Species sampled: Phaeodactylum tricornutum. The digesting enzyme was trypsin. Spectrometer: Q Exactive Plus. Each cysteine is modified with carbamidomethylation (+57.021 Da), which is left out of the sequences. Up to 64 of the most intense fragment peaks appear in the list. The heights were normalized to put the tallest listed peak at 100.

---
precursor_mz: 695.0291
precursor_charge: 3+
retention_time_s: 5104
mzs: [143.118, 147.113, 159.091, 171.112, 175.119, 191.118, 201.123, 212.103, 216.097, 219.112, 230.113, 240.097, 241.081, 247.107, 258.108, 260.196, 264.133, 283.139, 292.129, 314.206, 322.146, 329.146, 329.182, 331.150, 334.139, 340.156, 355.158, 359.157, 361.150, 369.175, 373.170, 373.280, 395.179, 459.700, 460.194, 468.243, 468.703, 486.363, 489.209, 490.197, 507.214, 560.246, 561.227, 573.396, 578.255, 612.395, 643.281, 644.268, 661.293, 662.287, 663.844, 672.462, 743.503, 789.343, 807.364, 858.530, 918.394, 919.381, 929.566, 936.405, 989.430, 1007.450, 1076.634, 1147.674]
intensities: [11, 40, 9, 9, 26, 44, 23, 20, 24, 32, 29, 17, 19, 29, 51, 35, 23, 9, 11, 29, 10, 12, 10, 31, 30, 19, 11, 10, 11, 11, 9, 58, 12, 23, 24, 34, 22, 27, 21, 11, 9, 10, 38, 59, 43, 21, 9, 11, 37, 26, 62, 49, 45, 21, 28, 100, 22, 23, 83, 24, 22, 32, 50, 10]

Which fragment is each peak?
[(147.113, "y(1)"), (260.196, "y(2)"), (373.280, "y(3)"), (486.363, "y(4)"), (573.396, "y(5)"), (672.462, "y(6)"), (743.503, "y(7)"), (858.530, "y(8)"), (929.566, "y(9)"), (1076.634, "y(10)"), (1147.674, "y(11)"), (292.129, "b(2)"), (507.214, "b(4)"), (578.255, "b(5)"), (807.364, "b(7)"), (936.405, "b(8)"), (1007.450, "b(9)"), (361.150, "b(3)-H2O"), (489.209, "b(4)-H2O"), (490.197, "b(4)-NH3"), (560.246, "b(5)-H2O"), (561.227, "b(5)-NH3"), (661.293, "b(6)-H2O"), (789.343, "b(7)-H2O"), (918.394, "b(8)-H2O"), (919.381, "b(8)-NH3"), (989.430, "b(9)-H2O"), (264.133, "a(2)"), (143.118, "internal-AV-CO"), (171.112, "internal-AV"), (191.118, "internal-AF-CO"), (201.123, "internal-SI"), (212.103, "internal-TQ-H2O"), (216.097, "internal-SQ"), (219.112, "internal-AF"), (230.113, "internal-TQ"), (240.097, "internal-QE-H2O"), (258.108, "internal-QE"), (314.206, "internal-SIL"), (329.146, "internal-QEA"), (334.139, "internal-FAD"), (359.157, "internal-TQE"), (373.170, "internal-DAVS")]

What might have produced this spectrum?
QYSQATQEAFADAVSILLK, probability 99%

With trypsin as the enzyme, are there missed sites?
No, none.

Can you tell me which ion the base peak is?
Peak m/z 858.530 -> y(8): the last 8 residues (DAVSILLK), charge 1+.